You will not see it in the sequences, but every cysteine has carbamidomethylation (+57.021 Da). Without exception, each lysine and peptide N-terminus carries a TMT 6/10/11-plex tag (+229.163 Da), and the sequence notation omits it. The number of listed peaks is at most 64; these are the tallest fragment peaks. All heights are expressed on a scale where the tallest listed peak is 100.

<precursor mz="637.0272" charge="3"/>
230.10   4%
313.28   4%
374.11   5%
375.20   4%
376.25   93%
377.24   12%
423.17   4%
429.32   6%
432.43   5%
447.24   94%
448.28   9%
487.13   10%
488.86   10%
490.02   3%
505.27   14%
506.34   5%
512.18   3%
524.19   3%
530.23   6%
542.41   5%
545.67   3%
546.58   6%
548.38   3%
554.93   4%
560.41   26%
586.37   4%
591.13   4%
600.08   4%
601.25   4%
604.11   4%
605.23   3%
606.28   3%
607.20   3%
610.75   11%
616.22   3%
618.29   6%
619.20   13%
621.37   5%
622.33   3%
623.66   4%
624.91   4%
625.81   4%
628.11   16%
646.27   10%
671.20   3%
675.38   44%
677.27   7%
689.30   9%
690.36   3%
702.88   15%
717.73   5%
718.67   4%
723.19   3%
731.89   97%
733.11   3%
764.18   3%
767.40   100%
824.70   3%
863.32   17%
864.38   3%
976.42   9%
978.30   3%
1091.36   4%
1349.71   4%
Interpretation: NSVFSVLDEEIAK
Est. probability: 99%
Elemental formula: C80[13C]8H143N17[15N]2O27; Share of listed intensity explained: 71%; Backbone bonds with an ion: 10 of 12; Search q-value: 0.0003; Source protein: Microtubule-actin cross-linking factor 1, isoforms 1/2/3/4/5 (MACF1, Q9UPN3); Position in protein: 1211-1223; Species: Homo sapiens; Neutral mass: 1908.060 Da
Fragment annotation: y1 at 376.25 | y1 M+1 at 377.24 | y2 at 447.24 | y2 M+1 at 448.28 | b7^2+ at 488.86 | b3-H2O at 512.18 | b3 at 530.23 | y3 at 560.41 | b9^2+ at 610.75 | b10^2+ at 675.38 | b4 at 677.27 | y4 at 689.30 | b11^2+ at 731.89 | b5 at 764.18 | b12^2+ at 767.40 | b6 at 863.32 | b6 M+1 at 864.38 | b7 at 976.42 | b8 at 1091.36 | b10 at 1349.71

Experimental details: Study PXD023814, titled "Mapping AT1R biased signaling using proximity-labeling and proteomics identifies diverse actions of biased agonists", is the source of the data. Sample source (organism): Homo sapiens. Doxycycline-induced AT1R-APEX cells, biotin-phenol/H2O2 labeling, TCA precipitation, streptavidin enrichment, LysC/trypsin on-bead digestion, SL-TMT labeling and pooling, Sep-Pak C18; Orbitrap Fusion / Fusion Lumos LC-MS/MS. Conditions of this sample: material: cells (streptavidin-enriched proximity-labeled proteins); genotype: doxycycline-inducible AT1R-APEX overexpression; extract: biotin-streptavidin enrichment; method: TMT multiplexed labeling, Orbitrap. Peptides were produced with trypsin as the protease. Precursor fragmentation: CID. Fragment m/z values are accurate only to about 0.5.